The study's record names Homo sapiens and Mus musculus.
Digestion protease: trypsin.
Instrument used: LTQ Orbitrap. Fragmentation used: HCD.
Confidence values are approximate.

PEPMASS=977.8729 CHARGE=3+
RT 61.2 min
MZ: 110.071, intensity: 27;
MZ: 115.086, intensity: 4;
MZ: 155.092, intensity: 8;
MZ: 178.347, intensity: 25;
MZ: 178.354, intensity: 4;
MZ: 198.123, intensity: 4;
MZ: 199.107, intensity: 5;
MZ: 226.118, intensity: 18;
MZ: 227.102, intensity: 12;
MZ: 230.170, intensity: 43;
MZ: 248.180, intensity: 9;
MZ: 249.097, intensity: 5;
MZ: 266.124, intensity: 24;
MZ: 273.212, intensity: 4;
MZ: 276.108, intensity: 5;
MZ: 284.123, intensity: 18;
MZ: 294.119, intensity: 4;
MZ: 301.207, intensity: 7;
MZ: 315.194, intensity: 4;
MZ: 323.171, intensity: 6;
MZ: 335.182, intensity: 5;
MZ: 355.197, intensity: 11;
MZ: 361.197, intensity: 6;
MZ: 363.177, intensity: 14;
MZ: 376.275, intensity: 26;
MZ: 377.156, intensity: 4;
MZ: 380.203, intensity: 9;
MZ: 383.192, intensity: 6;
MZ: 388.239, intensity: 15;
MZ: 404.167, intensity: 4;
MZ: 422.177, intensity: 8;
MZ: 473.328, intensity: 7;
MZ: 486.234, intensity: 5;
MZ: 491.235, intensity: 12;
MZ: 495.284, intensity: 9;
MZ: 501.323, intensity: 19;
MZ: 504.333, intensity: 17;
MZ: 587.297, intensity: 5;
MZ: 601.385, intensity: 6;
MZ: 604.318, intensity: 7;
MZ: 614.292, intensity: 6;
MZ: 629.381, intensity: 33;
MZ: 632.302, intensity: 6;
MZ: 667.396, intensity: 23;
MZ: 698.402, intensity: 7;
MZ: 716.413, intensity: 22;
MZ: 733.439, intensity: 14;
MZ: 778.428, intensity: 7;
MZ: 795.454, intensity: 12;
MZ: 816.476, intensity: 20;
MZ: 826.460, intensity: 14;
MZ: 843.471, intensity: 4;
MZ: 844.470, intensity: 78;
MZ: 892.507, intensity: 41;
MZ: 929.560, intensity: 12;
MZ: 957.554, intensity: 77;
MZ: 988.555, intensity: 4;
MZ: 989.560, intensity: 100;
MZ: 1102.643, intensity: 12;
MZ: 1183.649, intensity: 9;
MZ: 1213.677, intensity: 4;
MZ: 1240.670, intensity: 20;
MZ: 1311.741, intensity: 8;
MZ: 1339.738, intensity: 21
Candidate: [+229.1629]-ASLQSQLPEGVPQHQLPPQYQK[+229.1629], very strong, 99%
Modified residues: a TMT 6/10/11-plex tag on the N-terminus and a TMT 6/10/11-plex tag on K22 | Formula: C126[13C]8H213N33[15N]2O38 | Theoretical neutral mass: 2930.6020 Da | Share of listed intensity explained: 85% | Bond coverage: 17 of 21 | Measured neutral mass: 2930.597 Da
Peak labels: H immonium 110.071 | int. PQ-CO 198.123 | int. PE-CO 199.107 | int. PQ 226.118 | int. PE 227.102 | cleaved tag 230.170 | int. QH 266.124 | a1 273.212 | int. PEG 284.123 | b1 301.207 | int. PPQ 323.171 | int. PQH 363.177 | y1 376.275 | int. PEGV 383.192 | b2 388.239 | a3 473.328 | int. PPQY 486.234 | int. PQHQ 491.235 | y6++ 495.284 | b3 501.323 | y2 504.333 | a4 601.385 | int. PQHQL 604.318 | int. PPQYQ 614.292 | b4 629.381 | y3 667.396 | b5-H2O 698.402 | b5 716.413 | y4-NH3 778.428 | y4 795.454 | a6 816.476 | b6-H2O 826.460 | b6 844.470 | y5 892.507 | a7 929.560 | b7 957.554 | y6 989.560 | y7 1102.643 | b9 1183.649 | y8-NH3 1213.677 | b10 1240.670 | a11 1311.741 | b11 1339.738